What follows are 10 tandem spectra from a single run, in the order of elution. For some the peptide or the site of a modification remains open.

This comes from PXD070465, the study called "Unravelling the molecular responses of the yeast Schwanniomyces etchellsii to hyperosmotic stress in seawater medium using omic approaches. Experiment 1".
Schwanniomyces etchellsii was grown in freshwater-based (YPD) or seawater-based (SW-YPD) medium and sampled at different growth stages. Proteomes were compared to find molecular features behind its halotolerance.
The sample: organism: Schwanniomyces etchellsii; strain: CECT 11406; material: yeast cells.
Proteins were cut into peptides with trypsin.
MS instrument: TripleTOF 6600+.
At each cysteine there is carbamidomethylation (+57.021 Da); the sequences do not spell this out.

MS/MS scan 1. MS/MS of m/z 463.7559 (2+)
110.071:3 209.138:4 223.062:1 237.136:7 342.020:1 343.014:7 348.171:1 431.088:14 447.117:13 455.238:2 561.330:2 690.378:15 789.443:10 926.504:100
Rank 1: HVETTLAR 90%
Chemical formula: C39H67N13O13
Calculated monoisotopic mass: 925.4981 Da
Precursor error: -1.0 ppm
Intensity explained: 80%
Marked peaks: 926.504 is parent; 690.378 is y6; 789.443 is y7; 237.136 is b2; 209.138 is a2; 110.071 is H immonium; 455.238 is parent-NH3^2; 561.330 is y5; 348.171 is b3-H2O

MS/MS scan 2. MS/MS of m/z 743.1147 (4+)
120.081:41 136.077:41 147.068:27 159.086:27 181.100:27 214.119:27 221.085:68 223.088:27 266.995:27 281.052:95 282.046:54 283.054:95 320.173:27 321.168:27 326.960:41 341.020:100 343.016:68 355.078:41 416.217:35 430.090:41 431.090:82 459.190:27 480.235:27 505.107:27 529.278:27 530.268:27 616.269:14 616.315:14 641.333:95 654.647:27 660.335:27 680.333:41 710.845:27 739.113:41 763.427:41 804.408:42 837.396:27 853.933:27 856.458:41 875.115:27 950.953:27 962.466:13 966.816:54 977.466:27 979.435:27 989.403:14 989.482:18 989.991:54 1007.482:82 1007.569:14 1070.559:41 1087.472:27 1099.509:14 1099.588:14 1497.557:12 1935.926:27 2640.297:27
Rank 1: AGNSELEEHIAIRPTSETVMYPYYAK 90%
Chemical formula: C132H201N33O43S
Calculated monoisotopic mass: 2968.4277 Da
Precursor error: +0.7 ppm
Intensity explained: 18%
Marked peaks: 641.333 is y5; 966.816 is y25^3; 804.408 is y6; 136.077 is Y immonium; 1070.559 is y18^2; 321.168 is y5^2; 459.190 is b5; 1935.926 is b18; 2640.297 is y22

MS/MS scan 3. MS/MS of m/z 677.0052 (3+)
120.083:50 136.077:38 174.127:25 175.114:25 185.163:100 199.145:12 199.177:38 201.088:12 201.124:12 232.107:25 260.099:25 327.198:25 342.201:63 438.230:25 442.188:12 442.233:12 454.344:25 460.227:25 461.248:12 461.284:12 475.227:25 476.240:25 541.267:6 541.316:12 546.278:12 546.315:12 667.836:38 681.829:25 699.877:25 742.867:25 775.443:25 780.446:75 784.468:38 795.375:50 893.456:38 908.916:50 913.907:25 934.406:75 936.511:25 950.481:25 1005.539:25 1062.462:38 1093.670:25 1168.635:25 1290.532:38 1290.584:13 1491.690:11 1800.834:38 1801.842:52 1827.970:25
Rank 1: VIEVNLADLQGSEDHAYR 90%
Chemical formula: C87H137N25O31
Calculated monoisotopic mass: 2027.9912 Da
Precursor error: +1.2 ppm
Intensity explained: 26%
Marked peaks: 185.163 is a2; 934.406 is y8; 342.201 is b3; 908.916 is y16^2; 136.077 is Y immonium; 1062.462 is y9; 1290.584 is y11; 546.278 is y4

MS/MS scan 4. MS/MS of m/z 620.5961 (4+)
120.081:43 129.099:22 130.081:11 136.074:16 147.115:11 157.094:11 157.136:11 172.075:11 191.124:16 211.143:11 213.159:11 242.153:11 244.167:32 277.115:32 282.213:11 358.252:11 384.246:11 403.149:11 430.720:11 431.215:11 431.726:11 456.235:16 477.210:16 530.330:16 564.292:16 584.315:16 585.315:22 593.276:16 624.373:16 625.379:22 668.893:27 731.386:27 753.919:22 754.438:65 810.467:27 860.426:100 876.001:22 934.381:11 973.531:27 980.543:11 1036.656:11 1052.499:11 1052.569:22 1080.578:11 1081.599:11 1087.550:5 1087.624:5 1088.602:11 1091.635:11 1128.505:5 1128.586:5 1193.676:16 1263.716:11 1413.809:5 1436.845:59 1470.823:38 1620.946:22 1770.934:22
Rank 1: RINEAFEIATSGRPGPVLVDLPK 90%
Chemical formula: C111H183N31O33
Calculated monoisotopic mass: 2478.3595 Da
Precursor error: -1.7 ppm
Intensity explained: 28%
Marked peaks: 860.426 is b7; 120.081 is F immonium; 244.167 is y2; 731.386 is b6; 810.467 is y16^2; 584.315 is b5; 564.292 is b10-H2O^2; 624.373 is y12^2; 147.115 is y1; 430.720 is b7^2; 1128.586 is b10-NH3

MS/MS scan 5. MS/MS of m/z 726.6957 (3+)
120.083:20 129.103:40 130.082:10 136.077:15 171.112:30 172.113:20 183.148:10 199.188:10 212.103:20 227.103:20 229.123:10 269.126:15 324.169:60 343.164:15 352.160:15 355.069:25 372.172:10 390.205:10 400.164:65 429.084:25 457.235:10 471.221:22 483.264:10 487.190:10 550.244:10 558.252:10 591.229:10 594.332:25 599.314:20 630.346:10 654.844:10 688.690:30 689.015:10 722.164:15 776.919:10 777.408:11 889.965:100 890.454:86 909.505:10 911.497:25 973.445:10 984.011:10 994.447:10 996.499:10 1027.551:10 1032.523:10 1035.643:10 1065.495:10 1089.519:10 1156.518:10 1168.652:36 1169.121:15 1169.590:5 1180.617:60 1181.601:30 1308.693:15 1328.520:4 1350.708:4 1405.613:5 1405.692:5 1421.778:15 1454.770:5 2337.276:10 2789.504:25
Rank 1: GGPGMPEMLKPSSALMGYGLGK 90%
Chemical formula: C95H156N24O28S3
Calculated monoisotopic mass: 2177.0683 Da
Precursor error: -1.4 ppm
Intensity explained: 36%
Marked peaks: 889.965 is y17^2; 400.164 is b5; 1180.617 is y12; 129.103 is y1-H2O; 594.332 is y6; 212.103 is b3; 136.077 is Y immonium; 269.126 is b4; 343.164 is internal-PSSA; 1308.693 is y13; 1421.778 is y14; 372.172 is a5; 654.844 is y13^2; 776.919 is y15^2; 984.011 is y19^2; 996.499 is y10; 1032.523 is y20^2

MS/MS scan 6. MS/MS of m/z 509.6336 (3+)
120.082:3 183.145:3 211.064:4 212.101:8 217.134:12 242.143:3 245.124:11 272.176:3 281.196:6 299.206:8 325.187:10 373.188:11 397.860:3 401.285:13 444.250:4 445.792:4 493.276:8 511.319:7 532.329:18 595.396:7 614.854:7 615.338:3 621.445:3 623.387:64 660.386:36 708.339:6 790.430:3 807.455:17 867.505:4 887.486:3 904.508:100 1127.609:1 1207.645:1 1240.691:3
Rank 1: KAVPNIPFQMLLR 99%
Chemical formula: C71H119N19O16S
Calculated monoisotopic mass: 1525.8803 Da
Precursor error: -0.9 ppm
Intensity explained: 83%
Marked peaks: 904.508 is y7; 623.387 is b6; 660.386 is y5; 532.329 is y4; 807.455 is y6; 401.285 is y3; 373.188 is internal-PFQ; 325.187 is internal-PNI; 299.206 is b3; 212.101 is internal-PN; 493.276 is b5-NH3; 595.396 is a6; 614.854 is y10^2; 281.196 is b3-H2O; 444.250 is y7-NH3^2; 867.505 is b8; 120.082 is F immonium; 790.430 is y6-NH3; 887.486 is y7-NH3

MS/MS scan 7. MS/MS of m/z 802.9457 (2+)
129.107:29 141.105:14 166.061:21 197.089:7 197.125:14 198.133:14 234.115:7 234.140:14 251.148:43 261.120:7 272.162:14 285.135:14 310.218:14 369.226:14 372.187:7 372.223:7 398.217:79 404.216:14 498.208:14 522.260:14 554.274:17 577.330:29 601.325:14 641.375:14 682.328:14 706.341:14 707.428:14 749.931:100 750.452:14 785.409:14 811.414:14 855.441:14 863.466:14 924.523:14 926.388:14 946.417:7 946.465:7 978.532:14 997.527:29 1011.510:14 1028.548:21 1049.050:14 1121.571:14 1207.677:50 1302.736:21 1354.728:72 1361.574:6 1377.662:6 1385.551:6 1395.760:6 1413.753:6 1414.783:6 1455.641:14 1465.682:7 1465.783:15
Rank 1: IHFPLVSYAPVFSK 90%
Chemical formula: C80H117N17O18
Calculated monoisotopic mass: 1603.8762 Da
Precursor error: +0.4 ppm
Intensity explained: 28%
Marked peaks: 398.217 is b3; 1354.728 is y12; 251.148 is b2; 577.330 is y5; 997.527 is y9; 1028.548 is b9; 234.140 is y2

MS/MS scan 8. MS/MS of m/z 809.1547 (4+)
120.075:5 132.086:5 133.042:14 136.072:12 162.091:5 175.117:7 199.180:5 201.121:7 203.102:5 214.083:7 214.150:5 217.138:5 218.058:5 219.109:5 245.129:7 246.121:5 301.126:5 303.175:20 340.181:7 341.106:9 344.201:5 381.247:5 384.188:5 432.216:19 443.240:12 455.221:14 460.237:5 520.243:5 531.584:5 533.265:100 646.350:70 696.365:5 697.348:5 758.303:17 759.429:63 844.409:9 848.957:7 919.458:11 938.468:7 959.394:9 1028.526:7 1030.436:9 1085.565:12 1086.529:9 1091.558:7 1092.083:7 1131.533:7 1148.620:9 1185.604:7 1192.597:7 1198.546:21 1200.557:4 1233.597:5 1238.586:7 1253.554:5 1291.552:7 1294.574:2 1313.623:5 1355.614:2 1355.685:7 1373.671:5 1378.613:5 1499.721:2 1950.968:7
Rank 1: AGLPLEDLEFVQFHPSGIYGSGCLITEGAR 90%
Chemical formula: C145H221N37O45S
Calculated monoisotopic mass: 3232.5863 Da
Precursor error: +1.0 ppm
Intensity explained: 53%
Marked peaks: 533.265 is y5; 646.350 is y6; 759.429 is y7; 303.175 is y3; 432.216 is y4; 133.042 is C(cam) immonium; 1085.565 is b10; 136.072 is Y immonium; 919.458 is y8; 175.117 is y1; 938.468 is b9; 1950.968 is b18; 214.150 is a3; 218.058 is internal-GC; 381.247 is internal-GLPL; 460.237 is y8^2; 696.365 is b7

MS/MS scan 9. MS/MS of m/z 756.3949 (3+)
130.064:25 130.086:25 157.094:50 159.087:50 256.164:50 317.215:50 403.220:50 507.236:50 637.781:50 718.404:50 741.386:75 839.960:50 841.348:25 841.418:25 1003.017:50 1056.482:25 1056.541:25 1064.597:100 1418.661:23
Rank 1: GVVFWDQLSGNPLLMLQGHR 90%
Chemical formula: C103H159N29O27S
Calculated monoisotopic mass: 2266.1681 Da
Precursor error: -2.3 ppm
Intensity explained: 38%
Marked peaks: 1064.597 is y9; 741.386 is y6; 157.094 is b2; 256.164 is b3; 718.404 is y13^2

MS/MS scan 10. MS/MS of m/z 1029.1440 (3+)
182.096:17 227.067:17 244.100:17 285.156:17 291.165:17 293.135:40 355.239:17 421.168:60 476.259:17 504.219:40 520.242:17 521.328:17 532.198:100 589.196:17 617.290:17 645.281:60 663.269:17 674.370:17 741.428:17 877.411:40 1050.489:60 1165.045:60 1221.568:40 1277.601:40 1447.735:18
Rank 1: [-17.0265]-QEYQLLDIDDGFLSLMTQDGDTKDDVK 60%
Marked peaks: 532.198 is b4; 421.168 is internal-EYQ; 645.281 is b5; 1221.568 is y11; 877.411 is y8; 1277.601 is y23^2; 617.290 is a5